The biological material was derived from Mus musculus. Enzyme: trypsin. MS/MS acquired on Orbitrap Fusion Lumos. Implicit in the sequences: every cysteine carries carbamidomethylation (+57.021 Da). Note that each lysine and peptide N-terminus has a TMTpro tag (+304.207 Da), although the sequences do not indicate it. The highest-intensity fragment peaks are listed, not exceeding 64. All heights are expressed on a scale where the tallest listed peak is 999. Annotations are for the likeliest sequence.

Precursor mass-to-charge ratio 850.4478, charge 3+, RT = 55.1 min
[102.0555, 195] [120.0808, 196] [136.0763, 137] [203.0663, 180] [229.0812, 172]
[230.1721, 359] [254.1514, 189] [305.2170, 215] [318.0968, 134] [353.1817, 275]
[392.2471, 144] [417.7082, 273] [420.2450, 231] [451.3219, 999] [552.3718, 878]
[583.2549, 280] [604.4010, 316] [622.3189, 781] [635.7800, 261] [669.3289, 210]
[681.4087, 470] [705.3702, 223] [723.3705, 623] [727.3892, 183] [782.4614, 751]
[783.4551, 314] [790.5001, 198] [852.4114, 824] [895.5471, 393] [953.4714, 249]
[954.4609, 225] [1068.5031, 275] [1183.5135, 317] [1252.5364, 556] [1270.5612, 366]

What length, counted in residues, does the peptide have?
Its length is 18 residues.

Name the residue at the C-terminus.
K, that is, lysine.

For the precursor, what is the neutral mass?
The neutral mass is 2548.322 Da, from (m/z − 1.00728) × 3.

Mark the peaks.
y1 451.3219
y2 552.3718
y3 681.4087
y4 782.4614
y5 895.5471
b1 420.2450
b3 622.3189
b4 723.3705
b5 852.4114
b6 953.4714
b7 1068.5031
b8 1183.5135
b9 1270.5612
b4-H2O 705.3702
b9-H2O 1252.5364
a1 392.2471
internal-DS 203.0663
internal-DDS 318.0968
E immonium 102.0555
tag ion 305.2170

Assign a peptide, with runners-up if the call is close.
- DMATETDDSLASILTETK (confidence 99%)

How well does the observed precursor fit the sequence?
+5.5 ppm, based on a calculated m/z of 850.4431.